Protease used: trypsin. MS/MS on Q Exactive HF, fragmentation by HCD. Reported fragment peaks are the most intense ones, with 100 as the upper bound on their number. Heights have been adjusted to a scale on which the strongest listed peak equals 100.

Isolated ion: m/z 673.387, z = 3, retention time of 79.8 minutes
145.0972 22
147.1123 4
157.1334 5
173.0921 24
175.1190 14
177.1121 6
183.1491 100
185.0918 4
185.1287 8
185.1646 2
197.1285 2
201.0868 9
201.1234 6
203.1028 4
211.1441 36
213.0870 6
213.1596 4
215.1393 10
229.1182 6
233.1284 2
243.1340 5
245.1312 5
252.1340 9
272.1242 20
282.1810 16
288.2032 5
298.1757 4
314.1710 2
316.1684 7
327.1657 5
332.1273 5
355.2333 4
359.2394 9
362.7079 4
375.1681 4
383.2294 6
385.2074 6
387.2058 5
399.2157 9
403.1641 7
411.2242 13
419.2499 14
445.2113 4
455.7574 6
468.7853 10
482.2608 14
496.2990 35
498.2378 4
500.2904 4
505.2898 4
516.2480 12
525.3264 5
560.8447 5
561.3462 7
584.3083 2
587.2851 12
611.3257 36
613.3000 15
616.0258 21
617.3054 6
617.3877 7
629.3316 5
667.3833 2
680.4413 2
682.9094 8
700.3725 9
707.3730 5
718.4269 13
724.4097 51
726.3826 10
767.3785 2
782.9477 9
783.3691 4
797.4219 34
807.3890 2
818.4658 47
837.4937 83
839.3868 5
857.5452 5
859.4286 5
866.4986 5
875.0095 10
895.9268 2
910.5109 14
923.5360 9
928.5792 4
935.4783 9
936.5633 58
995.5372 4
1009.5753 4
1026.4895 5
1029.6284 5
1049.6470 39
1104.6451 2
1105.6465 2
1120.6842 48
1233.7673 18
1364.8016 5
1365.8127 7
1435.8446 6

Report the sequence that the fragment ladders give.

Taking the precursor at m/z 673.387 with its charge of 3+, we get a neutral mass of 2017.139 Da.

y ions read from the C-terminal end; the starting point is water plus a proton (19.018):
y1 175.1190: +156.1012 = R
y2 288.2032: +113.0842 = L/I
y3 359.2394: +71.0362 = A
y4 496.2990: +137.0596 = H
y5 611.3257: +115.0267 = D
y6 724.4097: +113.0840 = L/I
y7 837.4937: +113.0840 = L/I
y8 936.5633: +99.0696 = V
y9 1049.6470: +113.0837 = L/I
y10 1120.6842: +71.0372 = A
y11 1233.7673: +113.0831 = L/I
y12 1364.8016: +131.0343 = M
y13 1435.8446: +71.0430 = A
The whole peptide (MH+) lies 582.30 above the last y ion, matching residues not identified by this step

Reading the b ions from the N-terminus, with a proton (1.007) as the start:
b2 173.0921: +172.0848 = a gap consistent with A + T
b4 383.2294: +210.1373 = a gap consistent with L/I + P

Joining the ladders at b 383.2294 and y 1435.8446: 200.08 = a gap consistent with A + E

Partial sequence: <gap 172.0848><gap 210.1373><gap 200.08>AMLALVLLDHALR. L is written for L/I.

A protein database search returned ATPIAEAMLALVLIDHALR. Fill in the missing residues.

AT weighs 172.085, for the gap of 172.0848.
PI weighs 210.137, for the gap of 210.1373.
AE weighs 200.080, for the gap of 200.08.
The peptide's calculated mass is 2017.139 Da.

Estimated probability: 99%
Peaks accounted for:
183.1491 → internal-PI-CO
837.4937 → y7
936.5633 → y8
724.4097 → y6
1120.6842 → y10
818.4658 → y15++
1049.6470 → y9
611.3257 → y5
211.1441 → internal-PI
496.2990 → y4
173.0921 → b2
145.0972 → a2
616.0258 → y17+++
272.1242 → internal-AEA
1233.7673 → y11
282.1810 → internal-PIA
613.3000 → internal-PIAEAM
482.2608 → internal-PIAEA
419.2499 → y7++
175.1190 → y1
411.2242 → internal-PIAE
718.4269 → y13++
875.0095 → y16++
468.7853 → y8++
782.9477 → y14++
201.0868 → internal-AE
359.2394 → y3
923.5360 → y17++
252.1340 → b3-H2O
185.1287 → internal-IA
682.9094 → y12++
316.1684 → internal-AML
403.1641 → internal-AEAM
1365.8127 → y12 13C
561.3462 → y10++ 13C
617.3877 → y11++
385.2074 → internal-IAEA
383.2294 → b4
201.1234 → internal-ID-CO
229.1182 → internal-ID
1435.8446 → y13
1364.8016 → y12
560.8447 → y10++
387.2058 → internal-AMLA
157.1334 → internal-IA-CO
525.3264 → y9++
288.2032 → y2
866.4986 → y16-NH3++
245.1312 → internal-ML
332.1273 → internal-EAM
362.7079 → y6++
1009.5753 → parent++
445.2113 → internal-EAML
213.1596 → internal-LV
355.2333 → a4
314.1710 → internal-IAE
767.3785 → b8-H2O
185.1646 → internal-LV-CO
667.3833 → parent-H2O+++